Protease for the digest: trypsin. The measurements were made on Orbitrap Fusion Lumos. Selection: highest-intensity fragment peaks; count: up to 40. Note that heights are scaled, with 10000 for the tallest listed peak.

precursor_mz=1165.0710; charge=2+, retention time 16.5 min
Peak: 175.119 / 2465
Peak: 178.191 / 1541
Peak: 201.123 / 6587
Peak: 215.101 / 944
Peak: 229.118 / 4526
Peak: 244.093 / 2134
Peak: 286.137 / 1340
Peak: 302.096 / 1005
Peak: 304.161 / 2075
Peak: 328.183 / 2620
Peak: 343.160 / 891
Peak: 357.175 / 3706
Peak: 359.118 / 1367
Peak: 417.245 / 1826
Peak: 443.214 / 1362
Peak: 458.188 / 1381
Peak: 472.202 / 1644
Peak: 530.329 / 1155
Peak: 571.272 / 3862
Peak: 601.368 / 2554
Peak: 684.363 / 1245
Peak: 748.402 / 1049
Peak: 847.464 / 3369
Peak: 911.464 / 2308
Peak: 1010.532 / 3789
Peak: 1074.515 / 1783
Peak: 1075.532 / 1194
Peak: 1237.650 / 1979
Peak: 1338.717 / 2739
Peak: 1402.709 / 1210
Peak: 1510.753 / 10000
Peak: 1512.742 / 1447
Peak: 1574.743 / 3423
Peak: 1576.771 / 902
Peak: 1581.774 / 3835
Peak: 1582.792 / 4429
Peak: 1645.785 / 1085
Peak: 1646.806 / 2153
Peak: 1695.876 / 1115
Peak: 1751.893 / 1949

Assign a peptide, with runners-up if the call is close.
DIVDAGLAGDTNLYYM(ox)ALIER
Conf.: almost certain, 99%

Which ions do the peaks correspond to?
175.119 is y1+; 304.161 is y2+; 417.245 is y3+; 530.329 is y4+; 601.368 is y5+; 748.402 is y6+; 911.464 is y7+; 1402.709 is y11+; 1574.743 is y13+; 1645.785 is y14+; 229.118 is b2+; 328.183 is b3+; 443.214 is b4+; 571.272 is b6+; 684.363 is b7+; 847.464 is y7-CH4SO+; 1010.532 is y8-CH4SO+; 1237.650 is y10-CH4SO+; 1510.753 is y13-CH4SO+; 1751.893 is y16-CH4SO+; 201.123 is a2+; 215.101 is int. VD; 244.093 is int. DAG; 286.137 is int. VDA; 343.160 is int. VDAG; 357.175 is int. DAGL

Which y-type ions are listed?
y1, y2, y3, y4, y5, y6, y7, y11, y13 and y14.

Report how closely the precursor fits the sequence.
Theoretical m/z 1165.0727; mass error -1.4 ppm.